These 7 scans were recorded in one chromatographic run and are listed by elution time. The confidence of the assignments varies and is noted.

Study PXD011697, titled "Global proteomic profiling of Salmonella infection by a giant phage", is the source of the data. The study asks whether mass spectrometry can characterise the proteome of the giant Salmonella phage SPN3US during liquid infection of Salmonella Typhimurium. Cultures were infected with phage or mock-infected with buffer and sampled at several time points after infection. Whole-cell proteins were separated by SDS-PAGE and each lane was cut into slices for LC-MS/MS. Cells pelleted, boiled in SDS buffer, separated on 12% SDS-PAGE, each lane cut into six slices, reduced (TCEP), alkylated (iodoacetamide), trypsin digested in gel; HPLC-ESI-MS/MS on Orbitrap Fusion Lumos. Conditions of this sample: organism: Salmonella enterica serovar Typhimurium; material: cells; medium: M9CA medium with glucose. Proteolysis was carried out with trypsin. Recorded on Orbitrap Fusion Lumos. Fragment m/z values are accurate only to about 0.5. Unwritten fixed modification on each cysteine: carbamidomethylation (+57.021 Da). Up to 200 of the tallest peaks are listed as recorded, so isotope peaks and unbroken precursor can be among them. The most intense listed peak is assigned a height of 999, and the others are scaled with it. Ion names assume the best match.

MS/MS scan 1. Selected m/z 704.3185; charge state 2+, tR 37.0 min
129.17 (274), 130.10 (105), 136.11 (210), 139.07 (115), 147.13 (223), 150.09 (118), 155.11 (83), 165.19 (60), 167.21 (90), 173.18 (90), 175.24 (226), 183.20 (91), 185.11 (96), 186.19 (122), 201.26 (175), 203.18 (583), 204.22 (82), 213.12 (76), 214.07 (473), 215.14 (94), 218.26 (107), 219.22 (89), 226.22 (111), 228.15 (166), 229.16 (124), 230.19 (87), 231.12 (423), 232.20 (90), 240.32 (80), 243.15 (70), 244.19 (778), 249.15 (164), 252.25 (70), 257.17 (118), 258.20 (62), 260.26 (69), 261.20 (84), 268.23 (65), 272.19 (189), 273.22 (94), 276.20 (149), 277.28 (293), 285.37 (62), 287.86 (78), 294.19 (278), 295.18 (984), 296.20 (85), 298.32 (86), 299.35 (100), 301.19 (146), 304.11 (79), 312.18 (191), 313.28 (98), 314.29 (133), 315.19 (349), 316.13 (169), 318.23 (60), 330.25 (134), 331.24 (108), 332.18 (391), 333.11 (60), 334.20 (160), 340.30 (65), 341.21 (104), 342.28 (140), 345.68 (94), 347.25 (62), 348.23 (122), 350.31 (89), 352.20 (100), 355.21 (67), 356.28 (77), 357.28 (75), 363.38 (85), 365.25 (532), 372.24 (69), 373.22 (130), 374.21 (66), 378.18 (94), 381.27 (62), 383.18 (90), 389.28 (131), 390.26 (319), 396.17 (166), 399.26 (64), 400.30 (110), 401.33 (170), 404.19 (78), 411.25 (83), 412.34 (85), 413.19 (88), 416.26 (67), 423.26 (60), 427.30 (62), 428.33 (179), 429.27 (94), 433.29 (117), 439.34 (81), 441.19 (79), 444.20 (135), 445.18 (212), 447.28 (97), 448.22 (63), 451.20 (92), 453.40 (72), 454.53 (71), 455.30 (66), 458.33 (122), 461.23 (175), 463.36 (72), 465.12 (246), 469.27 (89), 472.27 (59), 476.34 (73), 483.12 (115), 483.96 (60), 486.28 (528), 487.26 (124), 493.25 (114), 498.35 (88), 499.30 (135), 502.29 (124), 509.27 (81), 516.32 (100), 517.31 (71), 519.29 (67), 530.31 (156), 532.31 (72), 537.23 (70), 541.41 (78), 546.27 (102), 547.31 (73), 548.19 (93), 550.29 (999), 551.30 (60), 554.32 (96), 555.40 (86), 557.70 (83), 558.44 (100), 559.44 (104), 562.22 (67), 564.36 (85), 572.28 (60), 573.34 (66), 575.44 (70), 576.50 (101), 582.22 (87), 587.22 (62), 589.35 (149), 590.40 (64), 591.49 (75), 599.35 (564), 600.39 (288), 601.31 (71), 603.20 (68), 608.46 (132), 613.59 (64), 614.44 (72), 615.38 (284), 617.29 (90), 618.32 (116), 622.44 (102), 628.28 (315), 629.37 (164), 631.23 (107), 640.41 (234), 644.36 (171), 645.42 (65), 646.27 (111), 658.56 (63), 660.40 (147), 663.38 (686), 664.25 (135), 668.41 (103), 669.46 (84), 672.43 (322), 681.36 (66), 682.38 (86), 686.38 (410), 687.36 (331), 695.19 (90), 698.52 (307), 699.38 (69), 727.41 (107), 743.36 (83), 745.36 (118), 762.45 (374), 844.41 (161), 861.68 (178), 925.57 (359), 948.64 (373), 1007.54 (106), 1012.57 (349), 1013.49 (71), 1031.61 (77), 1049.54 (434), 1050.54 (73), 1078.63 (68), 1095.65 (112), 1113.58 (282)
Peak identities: 129.17: y1-H2O+; 147.13: y1+; 276.20: y2-H2O+; 294.19: y2+; 295.18: b2+; 332.18: y6++; 347.25: y3-H2O+; 348.23: y3-NH3+; 365.25: y3+; 378.18: b3-H2O+; 396.17: b3+; 465.12: b4-H2O+; 476.34: y4-NH3+; 483.12: b4+; 493.25: y4+; 532.31: y5-H2O+; 550.29: y5+; 551.30: y5+ iso1; 618.32: a5+; 628.28: b5-H2O+; 629.37: b5-H2O+ iso1; 646.27: b5+; 663.38: y6+; 664.25: y6+ iso1; 745.36: b6+; 762.45: y7+; 925.57: y8+; 1012.57: y9+; 1013.49: y9+ iso1; 1113.58: y10+
Peptide call: M(+31.99)MTSYVIGQAM(+15.99)K
Reliability: low
Close rivals: MM(+31.99)TSYVIGQAM(+15.99)K (low)
These differ only in where the modification sits.

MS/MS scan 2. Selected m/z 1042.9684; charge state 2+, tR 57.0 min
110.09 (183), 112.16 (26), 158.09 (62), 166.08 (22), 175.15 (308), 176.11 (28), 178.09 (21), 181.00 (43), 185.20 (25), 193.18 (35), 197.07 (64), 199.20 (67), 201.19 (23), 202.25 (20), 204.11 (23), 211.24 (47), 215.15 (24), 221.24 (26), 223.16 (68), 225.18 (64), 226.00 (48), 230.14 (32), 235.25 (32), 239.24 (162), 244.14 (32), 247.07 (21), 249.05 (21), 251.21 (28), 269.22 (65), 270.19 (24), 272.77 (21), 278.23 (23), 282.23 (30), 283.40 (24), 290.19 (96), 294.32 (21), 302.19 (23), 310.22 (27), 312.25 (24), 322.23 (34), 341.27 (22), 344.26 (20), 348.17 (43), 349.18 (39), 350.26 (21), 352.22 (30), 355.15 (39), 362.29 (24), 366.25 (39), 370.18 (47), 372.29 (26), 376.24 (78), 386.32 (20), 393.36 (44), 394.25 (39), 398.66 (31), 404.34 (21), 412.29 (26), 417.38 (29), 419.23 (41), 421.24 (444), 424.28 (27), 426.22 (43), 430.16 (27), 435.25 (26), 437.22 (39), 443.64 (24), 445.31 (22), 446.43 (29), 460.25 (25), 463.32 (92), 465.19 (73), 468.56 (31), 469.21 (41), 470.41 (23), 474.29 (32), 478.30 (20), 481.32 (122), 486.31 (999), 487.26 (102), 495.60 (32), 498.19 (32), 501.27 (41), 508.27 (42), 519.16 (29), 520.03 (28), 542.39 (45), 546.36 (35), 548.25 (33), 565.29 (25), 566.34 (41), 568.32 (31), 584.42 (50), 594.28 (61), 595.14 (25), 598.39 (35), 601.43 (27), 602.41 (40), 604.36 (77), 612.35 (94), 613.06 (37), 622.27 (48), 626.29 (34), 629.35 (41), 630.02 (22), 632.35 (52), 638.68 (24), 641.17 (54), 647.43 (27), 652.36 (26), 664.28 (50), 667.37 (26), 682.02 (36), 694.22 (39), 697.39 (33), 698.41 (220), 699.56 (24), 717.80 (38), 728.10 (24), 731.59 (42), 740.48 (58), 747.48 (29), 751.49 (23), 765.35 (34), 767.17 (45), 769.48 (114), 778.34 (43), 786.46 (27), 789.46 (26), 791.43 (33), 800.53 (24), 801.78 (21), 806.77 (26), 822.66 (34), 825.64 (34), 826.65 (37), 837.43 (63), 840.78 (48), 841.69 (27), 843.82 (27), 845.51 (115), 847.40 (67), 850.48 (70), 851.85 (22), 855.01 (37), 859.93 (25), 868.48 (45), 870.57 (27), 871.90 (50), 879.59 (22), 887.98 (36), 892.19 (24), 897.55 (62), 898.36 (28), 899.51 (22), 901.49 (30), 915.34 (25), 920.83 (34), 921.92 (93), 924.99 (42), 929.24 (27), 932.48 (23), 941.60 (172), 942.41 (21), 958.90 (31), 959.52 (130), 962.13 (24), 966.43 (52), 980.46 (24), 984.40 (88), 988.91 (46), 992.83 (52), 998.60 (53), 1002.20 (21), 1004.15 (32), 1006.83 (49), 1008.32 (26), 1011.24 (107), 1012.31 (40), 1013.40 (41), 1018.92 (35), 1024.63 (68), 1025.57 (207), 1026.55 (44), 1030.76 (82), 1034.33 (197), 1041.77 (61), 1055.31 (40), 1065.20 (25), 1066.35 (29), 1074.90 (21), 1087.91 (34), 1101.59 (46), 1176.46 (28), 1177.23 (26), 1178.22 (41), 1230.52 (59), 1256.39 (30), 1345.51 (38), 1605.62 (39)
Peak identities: 110.09: imm H; 175.15: y1+; 199.20: a2+; 290.19: y2+; 310.22: b3-H2O+; 486.31: y4+; 487.26: y4+ iso1; 594.28: b5-H2O+; 595.14: b5-H2O+ iso1; 601.43: y5+; 612.35: b5+; 698.41: y6+; 699.56: y6+ iso1; 740.48: b6+; 837.43: b7-H2O+; 845.51: y7+; 941.60: y8-H2O+; 959.52: y8+; 966.43: b8-H2O+; 984.40: b8+; 1034.33: precursor-H2O++; 1101.59: y10+
Peptide call: (+26.02)-TVTHM(+15.99)QDEAANFPDPVDR
Reliability: high
Modifications: an acetaldehyde adduct on the N-terminus and oxidation on M5

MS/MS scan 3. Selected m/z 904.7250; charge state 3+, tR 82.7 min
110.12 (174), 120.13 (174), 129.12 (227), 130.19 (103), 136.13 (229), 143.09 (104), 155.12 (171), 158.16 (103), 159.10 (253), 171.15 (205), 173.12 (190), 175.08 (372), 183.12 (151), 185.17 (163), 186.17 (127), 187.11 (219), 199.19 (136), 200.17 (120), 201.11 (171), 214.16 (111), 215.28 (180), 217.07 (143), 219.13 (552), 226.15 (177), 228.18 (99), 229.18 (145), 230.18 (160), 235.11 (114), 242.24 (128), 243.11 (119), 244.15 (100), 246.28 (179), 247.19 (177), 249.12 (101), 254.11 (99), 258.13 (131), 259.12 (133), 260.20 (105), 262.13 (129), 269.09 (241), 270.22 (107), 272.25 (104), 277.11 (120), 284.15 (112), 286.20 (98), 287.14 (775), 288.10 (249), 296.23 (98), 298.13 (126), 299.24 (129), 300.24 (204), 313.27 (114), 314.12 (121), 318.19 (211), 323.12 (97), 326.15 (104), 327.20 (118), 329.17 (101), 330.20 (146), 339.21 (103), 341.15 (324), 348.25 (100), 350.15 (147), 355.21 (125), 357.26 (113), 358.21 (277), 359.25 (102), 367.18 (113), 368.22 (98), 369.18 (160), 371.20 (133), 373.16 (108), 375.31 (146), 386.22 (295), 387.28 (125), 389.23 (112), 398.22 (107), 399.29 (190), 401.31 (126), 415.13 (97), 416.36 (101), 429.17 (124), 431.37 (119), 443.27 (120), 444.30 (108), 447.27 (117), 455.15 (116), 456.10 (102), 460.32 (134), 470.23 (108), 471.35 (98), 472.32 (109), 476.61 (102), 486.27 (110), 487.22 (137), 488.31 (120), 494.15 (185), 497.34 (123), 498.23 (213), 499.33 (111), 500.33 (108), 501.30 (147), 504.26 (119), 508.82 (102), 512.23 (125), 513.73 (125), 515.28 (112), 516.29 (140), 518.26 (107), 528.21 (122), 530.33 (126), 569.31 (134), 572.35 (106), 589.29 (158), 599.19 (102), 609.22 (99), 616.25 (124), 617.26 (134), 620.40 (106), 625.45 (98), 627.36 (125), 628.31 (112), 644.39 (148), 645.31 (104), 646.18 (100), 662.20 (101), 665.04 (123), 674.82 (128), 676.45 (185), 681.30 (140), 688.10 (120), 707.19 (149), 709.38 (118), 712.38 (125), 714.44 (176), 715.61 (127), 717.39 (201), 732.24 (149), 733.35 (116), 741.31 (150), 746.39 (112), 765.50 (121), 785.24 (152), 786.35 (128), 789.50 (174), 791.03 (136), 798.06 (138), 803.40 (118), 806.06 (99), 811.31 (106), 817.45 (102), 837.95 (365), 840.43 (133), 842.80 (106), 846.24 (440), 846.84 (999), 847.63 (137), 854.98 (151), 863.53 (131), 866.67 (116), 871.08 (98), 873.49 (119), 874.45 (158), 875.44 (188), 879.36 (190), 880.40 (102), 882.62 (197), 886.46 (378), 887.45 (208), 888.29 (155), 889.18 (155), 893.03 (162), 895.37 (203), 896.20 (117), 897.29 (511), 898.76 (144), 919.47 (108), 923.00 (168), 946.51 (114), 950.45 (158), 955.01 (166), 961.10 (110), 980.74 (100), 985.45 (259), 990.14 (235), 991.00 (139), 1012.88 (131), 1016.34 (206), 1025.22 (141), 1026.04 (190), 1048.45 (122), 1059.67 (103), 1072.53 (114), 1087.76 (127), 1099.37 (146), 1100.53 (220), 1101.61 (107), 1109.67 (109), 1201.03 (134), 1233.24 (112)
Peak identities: 110.12: imm H; 120.13: imm F; 136.13: imm Y; 155.12: b2-H2O+; 159.10: imm W; 173.12: b2+; 175.08: y1+; 219.13: y3++; 259.12: a3+; 269.09: b3-H2O+; 287.14: b3+; 386.22: b4+; 515.28: b5+; 714.44: y6+; 741.31: y13++; 837.95: y15-H2O++; 846.84: y15++; 886.46: y8+; 887.45: y8+ iso1; 897.29: y16++; 919.47: b8+; 985.45: y9+; 1026.04: y18++; 1100.53: y10+; 1101.61: y10+ iso1
Peptide call: DGNVEFAWTPNEN(+0.98)HDVTAGYGFDR
Reliability: low
Close rivals: DGNVEFAWTPN(+0.98)ENHDVTAGYGFDR (low)
These differ only in where the modification sits.

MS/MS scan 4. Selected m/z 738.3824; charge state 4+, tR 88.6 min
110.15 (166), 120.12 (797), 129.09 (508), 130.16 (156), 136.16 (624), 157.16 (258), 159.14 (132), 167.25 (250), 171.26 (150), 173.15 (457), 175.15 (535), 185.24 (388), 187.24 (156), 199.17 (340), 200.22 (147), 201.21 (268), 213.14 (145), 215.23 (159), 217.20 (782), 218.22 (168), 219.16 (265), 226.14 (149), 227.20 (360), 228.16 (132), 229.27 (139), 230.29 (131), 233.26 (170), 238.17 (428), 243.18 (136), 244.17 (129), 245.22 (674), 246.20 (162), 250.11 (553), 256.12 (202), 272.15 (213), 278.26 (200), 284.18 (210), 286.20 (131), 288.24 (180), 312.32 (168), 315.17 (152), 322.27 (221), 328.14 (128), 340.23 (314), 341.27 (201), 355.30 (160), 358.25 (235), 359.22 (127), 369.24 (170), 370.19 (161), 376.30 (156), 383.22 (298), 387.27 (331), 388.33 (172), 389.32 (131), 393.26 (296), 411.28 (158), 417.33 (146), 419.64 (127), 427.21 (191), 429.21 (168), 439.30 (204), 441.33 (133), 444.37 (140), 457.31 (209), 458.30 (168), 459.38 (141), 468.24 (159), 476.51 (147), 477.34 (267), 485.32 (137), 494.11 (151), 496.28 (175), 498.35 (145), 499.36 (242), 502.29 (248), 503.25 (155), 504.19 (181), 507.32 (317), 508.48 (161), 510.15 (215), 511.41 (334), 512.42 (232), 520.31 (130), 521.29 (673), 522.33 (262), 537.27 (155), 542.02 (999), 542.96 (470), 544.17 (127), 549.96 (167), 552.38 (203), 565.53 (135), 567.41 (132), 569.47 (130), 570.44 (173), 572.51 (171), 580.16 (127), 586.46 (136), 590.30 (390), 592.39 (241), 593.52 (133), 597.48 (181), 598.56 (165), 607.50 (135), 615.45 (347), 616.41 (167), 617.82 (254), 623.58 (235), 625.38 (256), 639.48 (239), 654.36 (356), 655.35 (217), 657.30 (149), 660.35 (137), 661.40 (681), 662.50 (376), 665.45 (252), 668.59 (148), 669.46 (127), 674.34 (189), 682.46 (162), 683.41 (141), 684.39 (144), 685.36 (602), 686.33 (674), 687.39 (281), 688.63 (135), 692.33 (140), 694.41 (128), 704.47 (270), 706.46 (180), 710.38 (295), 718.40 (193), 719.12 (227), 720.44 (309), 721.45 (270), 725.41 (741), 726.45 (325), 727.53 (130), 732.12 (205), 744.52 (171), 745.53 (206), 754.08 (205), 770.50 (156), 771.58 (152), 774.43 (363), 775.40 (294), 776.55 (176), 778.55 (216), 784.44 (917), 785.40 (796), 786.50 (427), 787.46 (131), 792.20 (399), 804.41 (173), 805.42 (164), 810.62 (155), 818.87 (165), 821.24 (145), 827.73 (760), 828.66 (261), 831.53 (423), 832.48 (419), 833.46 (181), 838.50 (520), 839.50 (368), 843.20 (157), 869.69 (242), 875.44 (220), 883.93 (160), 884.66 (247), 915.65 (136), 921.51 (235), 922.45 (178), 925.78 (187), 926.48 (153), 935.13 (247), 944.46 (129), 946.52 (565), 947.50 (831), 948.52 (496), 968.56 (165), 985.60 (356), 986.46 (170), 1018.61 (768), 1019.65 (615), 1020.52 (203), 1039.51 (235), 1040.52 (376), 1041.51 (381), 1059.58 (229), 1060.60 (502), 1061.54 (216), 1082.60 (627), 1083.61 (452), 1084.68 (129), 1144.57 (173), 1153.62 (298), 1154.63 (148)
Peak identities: 110.15: imm H; 120.12: imm F; 136.16: imm Y; 157.16: y1-H2O+; 175.15: y1+; 250.11: a2+; 322.27: y2+; 393.26: y3+; 507.32: y4+; 521.29: b4+; 522.33: b4+ iso1; 654.36: y5+; 684.39: y12++; 718.40: b12++; 725.41: y6+; 726.45: y6+ iso1; 792.20: b13++; 827.73: b14++; 838.50: y7+; 985.60: y8+; 986.46: y8+ iso1; 1041.51: y18++; 1082.60: y9+; 1083.61: y9+ iso1
Peptide call: NYKDPNHKPELVFALTPFLAM(+15.99)NAFR as its M+1 isotope
Reliability: very high
Modifications: oxidation on M21

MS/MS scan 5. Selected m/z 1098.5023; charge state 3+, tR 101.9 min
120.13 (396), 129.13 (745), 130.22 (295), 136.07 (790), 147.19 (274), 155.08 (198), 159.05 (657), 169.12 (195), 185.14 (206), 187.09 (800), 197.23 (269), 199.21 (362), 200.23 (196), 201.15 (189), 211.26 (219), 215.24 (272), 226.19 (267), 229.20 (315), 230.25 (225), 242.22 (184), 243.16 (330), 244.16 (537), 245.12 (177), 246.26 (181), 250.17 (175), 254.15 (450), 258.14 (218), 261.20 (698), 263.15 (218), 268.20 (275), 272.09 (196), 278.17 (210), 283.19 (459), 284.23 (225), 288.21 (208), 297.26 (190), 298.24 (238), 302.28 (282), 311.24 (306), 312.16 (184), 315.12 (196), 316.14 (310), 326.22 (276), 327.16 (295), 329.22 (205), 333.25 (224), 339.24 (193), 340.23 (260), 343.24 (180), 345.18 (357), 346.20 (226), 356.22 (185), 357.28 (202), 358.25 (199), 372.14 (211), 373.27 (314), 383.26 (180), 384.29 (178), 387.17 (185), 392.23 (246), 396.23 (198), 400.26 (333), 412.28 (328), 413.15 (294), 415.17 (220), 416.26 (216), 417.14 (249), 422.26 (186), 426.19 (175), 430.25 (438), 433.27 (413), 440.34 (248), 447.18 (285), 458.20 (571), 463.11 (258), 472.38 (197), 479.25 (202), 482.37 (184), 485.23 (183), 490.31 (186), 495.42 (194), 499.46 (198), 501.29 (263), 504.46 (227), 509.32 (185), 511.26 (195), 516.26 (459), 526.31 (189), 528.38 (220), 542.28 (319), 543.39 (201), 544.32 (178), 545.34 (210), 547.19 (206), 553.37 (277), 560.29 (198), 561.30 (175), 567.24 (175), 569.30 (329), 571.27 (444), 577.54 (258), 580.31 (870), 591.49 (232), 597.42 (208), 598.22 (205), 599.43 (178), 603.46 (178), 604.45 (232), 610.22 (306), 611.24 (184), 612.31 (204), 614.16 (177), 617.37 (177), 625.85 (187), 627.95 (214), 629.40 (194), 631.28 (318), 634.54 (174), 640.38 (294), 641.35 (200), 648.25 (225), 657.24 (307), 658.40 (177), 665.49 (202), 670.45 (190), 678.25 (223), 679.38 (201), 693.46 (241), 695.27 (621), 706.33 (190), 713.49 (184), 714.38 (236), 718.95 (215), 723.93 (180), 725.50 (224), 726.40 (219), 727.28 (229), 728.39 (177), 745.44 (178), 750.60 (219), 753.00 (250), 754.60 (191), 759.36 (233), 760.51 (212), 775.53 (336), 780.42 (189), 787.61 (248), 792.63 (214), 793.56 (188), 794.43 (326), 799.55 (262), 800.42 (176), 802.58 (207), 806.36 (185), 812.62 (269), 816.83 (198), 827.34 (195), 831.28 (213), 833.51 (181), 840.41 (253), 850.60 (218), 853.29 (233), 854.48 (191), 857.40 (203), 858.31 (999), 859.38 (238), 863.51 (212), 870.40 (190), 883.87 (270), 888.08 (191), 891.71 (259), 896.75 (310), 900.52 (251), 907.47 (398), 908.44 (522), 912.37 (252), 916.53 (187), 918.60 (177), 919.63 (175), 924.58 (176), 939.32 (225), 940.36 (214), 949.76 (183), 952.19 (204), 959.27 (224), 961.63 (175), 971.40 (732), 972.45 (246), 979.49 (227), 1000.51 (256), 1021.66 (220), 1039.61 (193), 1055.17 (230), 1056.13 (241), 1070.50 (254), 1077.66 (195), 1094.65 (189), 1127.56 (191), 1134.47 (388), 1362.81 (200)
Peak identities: 120.13: imm F; 129.13: y1-H2O+; 136.07: imm Y; 147.19: y1+; 159.05: imm W; 187.09: a2+; 243.16: y2-H2O+; 244.16: a3+; 254.15: b3-H2O+; 261.20: y2+; 272.09: b3+; 343.24: b4+; 415.17: y4-H2O+; 433.27: y4+; 458.20: b5+; 571.27: b6+; 580.31: y5+; 678.25: y6-NH3+; 695.27: y6+; 775.53: b14++; 858.31: y7+; 859.38: y7+ iso1; 908.44: y22+++; 971.40: y8+; 972.45: y8+ iso1; 1134.47: y9+
Peptide call: LTGADLSFGPFKEWYFANNYIYDM(+15.99)GDNK as its M+1 isotope
Reliability: high
Modifications: oxidation on M24

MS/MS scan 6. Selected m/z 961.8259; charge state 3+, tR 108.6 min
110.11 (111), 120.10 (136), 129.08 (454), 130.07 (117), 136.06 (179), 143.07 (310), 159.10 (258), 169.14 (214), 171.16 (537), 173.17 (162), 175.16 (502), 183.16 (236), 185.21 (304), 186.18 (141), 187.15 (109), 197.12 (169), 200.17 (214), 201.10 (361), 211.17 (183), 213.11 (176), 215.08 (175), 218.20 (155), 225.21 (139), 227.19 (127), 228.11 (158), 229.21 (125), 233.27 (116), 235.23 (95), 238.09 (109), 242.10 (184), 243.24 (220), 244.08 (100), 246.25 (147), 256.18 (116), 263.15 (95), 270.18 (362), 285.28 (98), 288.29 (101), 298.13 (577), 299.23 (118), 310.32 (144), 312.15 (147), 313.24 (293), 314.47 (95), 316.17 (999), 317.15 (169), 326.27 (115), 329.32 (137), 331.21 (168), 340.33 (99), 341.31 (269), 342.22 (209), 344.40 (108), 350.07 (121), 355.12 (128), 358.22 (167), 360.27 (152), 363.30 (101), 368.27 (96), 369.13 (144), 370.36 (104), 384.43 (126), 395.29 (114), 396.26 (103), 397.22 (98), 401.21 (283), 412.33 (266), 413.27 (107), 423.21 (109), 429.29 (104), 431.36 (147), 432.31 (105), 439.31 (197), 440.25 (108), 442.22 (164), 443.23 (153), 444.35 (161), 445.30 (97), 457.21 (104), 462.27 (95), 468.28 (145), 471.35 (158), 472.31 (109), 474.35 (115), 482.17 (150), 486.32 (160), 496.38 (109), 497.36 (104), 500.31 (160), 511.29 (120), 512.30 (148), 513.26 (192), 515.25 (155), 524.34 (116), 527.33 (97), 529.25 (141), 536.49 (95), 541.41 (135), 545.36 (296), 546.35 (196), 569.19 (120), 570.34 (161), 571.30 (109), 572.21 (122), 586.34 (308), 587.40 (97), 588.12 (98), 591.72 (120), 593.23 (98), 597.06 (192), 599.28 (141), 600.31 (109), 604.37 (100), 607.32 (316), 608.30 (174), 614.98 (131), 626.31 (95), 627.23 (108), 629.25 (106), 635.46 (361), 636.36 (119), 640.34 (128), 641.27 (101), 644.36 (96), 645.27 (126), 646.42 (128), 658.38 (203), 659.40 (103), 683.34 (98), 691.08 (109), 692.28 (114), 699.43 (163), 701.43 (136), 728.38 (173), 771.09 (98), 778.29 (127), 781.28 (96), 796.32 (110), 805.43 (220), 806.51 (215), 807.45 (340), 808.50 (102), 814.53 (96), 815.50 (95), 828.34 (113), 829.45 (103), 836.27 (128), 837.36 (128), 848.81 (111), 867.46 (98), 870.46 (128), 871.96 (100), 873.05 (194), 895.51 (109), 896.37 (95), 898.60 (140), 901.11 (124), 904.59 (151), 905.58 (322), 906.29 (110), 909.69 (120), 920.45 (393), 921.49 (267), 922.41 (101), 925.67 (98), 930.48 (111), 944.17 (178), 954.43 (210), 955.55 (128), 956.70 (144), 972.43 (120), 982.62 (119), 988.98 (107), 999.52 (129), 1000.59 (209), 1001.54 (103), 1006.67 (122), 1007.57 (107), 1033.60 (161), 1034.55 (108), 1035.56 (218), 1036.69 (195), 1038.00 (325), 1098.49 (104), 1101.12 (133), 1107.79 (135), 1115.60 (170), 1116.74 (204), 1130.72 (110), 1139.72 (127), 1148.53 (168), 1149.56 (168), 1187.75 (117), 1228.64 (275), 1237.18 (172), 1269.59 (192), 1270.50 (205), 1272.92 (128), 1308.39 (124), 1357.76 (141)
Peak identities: 110.11: imm H; 129.08: y1-H2O+; 136.06: imm Y; 159.10: imm W; 201.10: b2+; 218.20: y2+; 298.13: b3-H2O+; 316.17: b3+; 331.21: y3+; 429.29: b4+; 444.35: y4+; 515.25: y5+; 586.34: y6+; 587.40: y6+ iso1; 701.43: y7+; 814.53: y8+; 870.46: b8+; 905.58: y17-H2O++; 1000.59: y10+; 1001.54: y10+ iso1; 1035.56: b19++; 1115.60: y11+; 1228.64: y12+; 1357.76: y13+
Peptide call: LSDLPSAWSVAHYVELN(+0.98)GELDAALLAK
Reliability: very high
Modifications: deamidation on N17

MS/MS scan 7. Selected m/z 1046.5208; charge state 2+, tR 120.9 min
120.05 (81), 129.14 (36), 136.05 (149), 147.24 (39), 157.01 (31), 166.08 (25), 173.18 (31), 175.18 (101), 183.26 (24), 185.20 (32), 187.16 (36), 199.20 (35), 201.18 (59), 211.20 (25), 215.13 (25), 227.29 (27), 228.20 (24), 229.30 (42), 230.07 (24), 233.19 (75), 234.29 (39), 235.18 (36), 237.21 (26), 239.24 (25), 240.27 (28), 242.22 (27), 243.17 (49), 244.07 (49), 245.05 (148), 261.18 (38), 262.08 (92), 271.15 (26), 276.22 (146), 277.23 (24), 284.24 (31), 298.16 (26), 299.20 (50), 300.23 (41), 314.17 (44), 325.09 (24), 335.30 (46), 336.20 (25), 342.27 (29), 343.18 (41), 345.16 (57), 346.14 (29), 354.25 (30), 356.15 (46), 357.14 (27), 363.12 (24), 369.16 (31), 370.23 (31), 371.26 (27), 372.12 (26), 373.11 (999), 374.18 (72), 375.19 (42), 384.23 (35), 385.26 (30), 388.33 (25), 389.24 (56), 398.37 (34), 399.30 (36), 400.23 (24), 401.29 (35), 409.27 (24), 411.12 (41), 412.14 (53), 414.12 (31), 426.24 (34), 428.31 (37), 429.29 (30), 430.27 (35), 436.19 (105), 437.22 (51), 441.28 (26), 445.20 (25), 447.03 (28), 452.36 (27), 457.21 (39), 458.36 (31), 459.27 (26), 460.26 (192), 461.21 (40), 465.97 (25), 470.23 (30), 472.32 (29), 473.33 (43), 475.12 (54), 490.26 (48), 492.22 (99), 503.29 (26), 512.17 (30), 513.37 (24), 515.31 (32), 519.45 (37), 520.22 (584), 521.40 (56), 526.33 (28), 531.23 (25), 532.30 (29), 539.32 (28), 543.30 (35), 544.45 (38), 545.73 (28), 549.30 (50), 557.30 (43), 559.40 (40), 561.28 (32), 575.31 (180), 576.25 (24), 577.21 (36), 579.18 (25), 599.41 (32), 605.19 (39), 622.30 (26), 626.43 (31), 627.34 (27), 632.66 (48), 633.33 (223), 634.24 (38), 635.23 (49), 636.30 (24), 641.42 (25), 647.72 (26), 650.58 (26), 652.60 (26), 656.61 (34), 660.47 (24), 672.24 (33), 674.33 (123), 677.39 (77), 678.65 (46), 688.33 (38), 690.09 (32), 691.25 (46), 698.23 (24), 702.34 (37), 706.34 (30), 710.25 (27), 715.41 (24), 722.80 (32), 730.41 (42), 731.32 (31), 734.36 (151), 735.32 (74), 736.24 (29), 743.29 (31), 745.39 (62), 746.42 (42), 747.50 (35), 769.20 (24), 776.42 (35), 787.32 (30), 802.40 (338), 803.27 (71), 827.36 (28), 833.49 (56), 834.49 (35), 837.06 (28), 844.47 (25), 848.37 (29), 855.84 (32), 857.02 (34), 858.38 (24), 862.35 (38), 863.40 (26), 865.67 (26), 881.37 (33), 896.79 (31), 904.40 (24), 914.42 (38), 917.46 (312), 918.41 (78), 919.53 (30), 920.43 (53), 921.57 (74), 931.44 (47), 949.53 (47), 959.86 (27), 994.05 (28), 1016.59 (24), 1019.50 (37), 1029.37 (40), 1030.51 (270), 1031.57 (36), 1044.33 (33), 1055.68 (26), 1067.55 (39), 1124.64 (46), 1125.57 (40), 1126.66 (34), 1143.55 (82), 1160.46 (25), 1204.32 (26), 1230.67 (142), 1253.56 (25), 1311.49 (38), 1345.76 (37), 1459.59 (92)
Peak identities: 175.18: y1+; 244.07: b2-H2O+; 245.05: b2-NH3+; 262.08: b2+; 276.22: y2+; 345.16: a3+; 356.15: b3-NH3+; 373.11: b3+; 374.18: b3+ iso1; 389.24: y3+; 460.26: y4+; 461.21: y4+ iso1; 492.22: a4+; 520.22: b4+; 521.40: b4+ iso1; 557.30: y5-H2O+; 575.31: y5+; 576.25: y5+ iso1; 633.33: b5+; 634.24: b5+ iso1; 674.33: y6+; 745.39: y7+; 802.40: y8+; 803.27: y8+ iso1; 862.35: b7+; 863.40: b7+ iso1; 917.46: y9+; 918.41: y9+ iso1; 931.44: b8-H2O+; 1030.51: y10+; 1031.57: y10+ iso1; 1143.55: y11+; 1230.67: y12+; 1345.76: y13+; 1459.59: y14+
Peptide call: FNQ(-17.03)FINDSLLDGAVDALTR
Reliability: low
Close rivals: FN(-17.03)QFINDSLLDGAVDALTR (very low)
These differ only in where the modification sits.